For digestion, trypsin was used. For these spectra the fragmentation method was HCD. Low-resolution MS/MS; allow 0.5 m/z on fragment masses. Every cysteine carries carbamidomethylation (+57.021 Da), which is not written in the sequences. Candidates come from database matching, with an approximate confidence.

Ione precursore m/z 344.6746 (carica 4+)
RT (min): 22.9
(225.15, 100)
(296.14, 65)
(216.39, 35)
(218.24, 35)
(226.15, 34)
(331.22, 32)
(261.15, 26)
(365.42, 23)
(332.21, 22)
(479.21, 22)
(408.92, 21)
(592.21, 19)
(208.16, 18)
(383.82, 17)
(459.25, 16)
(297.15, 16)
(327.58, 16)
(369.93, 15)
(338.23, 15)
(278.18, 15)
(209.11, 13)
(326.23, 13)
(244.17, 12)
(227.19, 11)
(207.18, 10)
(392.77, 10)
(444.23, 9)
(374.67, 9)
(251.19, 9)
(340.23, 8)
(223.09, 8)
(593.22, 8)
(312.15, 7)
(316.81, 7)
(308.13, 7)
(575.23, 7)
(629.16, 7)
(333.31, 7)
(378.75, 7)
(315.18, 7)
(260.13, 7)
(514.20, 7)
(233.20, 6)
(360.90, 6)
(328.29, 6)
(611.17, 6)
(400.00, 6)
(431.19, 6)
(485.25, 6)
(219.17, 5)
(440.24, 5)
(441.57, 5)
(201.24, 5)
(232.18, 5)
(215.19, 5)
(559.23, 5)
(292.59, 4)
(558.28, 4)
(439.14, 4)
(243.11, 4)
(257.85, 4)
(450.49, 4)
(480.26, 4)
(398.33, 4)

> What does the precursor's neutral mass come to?
The expression (m/z − 1.00728) × 4 evaluates to 1374.669 Da.

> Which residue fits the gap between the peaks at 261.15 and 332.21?
Difference 71.06, in line with alanine (A) (residue mass 71.04).

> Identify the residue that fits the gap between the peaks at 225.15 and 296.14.
The difference is 70.99, which corresponds to alanine (A), residue mass 71.04.

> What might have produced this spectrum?
SHAYTSHLFANK
ID confidence: high
Alternative assignments: none

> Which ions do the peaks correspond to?
b2 = 225.15, y2-17 or y6^3+ = 244.17, y2 = 261.15, b3 = 296.14, y3 = 332.21, parent-18^4+ = 340.23, y6^2+ = 365.42, b7-18^2+ = 383.82, b7^2+ = 392.77, y7^2+ = 408.92, b4 or y8^2+ = 459.25, y4 = 479.21, y4 isotope = 480.26, b10^2+ = 558.28, y5 = 592.21, y5 isotope = 593.22

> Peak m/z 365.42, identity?
The peak at m/z 365.42 is assigned to y6^2+, which represents the last 6 residues (HLFANK), charge 2+.

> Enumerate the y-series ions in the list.
y2, y3, y4, y5, y6 and y7.

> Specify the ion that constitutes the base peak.
m/z 225.15 = b2; the first 2 residues (SH), charge 1+.